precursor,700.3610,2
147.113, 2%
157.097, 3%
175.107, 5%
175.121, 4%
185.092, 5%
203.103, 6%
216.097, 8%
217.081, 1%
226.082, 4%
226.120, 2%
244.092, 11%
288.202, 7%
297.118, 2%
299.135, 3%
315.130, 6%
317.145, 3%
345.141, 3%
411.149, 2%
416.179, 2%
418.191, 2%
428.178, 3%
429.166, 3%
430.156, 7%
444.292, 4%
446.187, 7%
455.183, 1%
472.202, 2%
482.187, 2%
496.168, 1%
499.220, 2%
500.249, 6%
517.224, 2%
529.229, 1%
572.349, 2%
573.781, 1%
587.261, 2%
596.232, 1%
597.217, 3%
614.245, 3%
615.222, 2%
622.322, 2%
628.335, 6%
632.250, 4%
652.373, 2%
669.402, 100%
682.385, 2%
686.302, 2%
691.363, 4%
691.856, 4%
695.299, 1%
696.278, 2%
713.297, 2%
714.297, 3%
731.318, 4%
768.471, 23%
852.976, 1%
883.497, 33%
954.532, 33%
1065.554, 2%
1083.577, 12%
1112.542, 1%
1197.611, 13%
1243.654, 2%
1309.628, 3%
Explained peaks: 157.097 = internal GV | 175.107 = a2 | 175.121 = y1 | 185.092 = b2-H2O | 203.103 = b2 | 216.097 = internal TN | 226.082 = internal NE-H2O | 226.120 = internal PQ | 244.092 = internal NE | 288.202 = y2 | 297.118 = internal NEA-H2O | 299.135 = b3-H2O | 315.130 = internal NEA | 317.145 = b3 | 345.141 = internal TNE | 416.179 = internal TNEA | 418.191 = a4 | 428.178 = b4-H2O | 430.156 = internal NEAD | 444.292 = y4 | 446.187 = b4 | 517.224 = b5 | 572.349 = y5 | 614.245 = b6-H2O | 615.222 = b6-NH3 | 632.250 = b6 | 652.373 = y6-NH3 | 669.402 = y6 | 714.297 = b7-NH3 | 731.318 = b7 | 768.471 = y7 | 883.497 = y8 | 954.532 = y9 | 1083.577 = y10 | 1197.611 = y11
ID: TTNEADVPQGVIR, 0.99
Modifications: none; Chemical formula: C58H98N18O22; Mass error: -2.0 ppm; Cleavages seen: 10 of 12; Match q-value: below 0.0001; Protein match: Rho GTPase-activating protein 18 (LOC103158731, A0A8C2LG22); Organism: Cricetulus griseus; Observed mass: 1398.707 Da; Residues whose order the peaks leave open: G10-V11

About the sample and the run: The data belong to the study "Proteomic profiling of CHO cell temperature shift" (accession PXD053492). Species of origin: Cricetulus griseus. Digestion of the proteins employed trypsin. Which instrument and fragmentation? Orbitrap Eclipse and HCD.